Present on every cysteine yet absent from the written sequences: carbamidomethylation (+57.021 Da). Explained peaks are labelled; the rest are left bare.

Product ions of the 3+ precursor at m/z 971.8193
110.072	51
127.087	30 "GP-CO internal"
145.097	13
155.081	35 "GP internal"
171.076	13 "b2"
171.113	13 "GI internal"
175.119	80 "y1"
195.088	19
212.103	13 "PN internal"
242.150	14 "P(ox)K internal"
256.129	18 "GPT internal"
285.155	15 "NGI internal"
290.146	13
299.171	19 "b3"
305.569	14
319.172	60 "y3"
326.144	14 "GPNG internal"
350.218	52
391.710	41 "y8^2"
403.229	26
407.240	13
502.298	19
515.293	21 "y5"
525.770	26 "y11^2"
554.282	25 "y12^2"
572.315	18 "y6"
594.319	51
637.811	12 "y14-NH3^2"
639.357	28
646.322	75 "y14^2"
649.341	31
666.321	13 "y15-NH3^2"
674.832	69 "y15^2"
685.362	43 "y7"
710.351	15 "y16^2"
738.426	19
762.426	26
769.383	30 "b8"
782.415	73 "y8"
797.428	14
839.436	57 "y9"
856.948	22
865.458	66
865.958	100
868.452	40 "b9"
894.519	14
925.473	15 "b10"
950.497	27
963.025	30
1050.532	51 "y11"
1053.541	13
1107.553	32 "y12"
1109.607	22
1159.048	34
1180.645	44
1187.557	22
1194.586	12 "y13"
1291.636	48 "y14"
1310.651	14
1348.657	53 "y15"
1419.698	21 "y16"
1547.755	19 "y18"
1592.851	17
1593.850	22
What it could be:
1. GP(ox)KGENGIVGPTGSVGAAGPSGPNGPP(ox)GPVGSR, low
Observed mass: 2912.436 Da

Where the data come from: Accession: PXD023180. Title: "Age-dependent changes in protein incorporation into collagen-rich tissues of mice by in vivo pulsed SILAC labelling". Species sampled: Mus musculus. Male mice were fed a heavy-lysine SILAC diet for 3-week pulses at different ages (weaning to 7 weeks, with or without a 3-week light chase; 12–15 weeks; 42–45 weeks). The study measured new protein incorporation into cartilage, bone, skin and plasma to follow proteome turnover during skeletal growth and ageing. The sample: treatment: pulsed SILAC heavy lysine diet. Digested with trypsin. Fragmentation was done with HCD.